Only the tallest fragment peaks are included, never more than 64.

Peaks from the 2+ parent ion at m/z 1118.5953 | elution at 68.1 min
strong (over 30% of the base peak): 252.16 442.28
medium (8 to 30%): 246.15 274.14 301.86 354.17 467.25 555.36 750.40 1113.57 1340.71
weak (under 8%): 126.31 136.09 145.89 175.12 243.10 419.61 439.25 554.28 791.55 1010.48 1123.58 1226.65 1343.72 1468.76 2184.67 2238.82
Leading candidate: [Gln->pyro-Glu]-QELLSTLQNLSNDELLPVAR
Assignment confidence: 0.99
Mods: cyclisation to pyroglutamate on the N-terminus | Precursor mass error: +0.6 ppm | Intensity explained: 50% | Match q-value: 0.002
Interpreted peaks:
175.12	y1
246.15	y2
354.17	b3
439.25	a4
442.28	y4
467.25	b4
554.28	b5
555.36	y5
750.40	b7-H2O
1113.57	y10
1123.58	b10
1340.71	y12
1468.76	y13

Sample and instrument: The proteins underwent trypsin digestion. Spectra were recorded on Q Exactive using HCD fragmentation.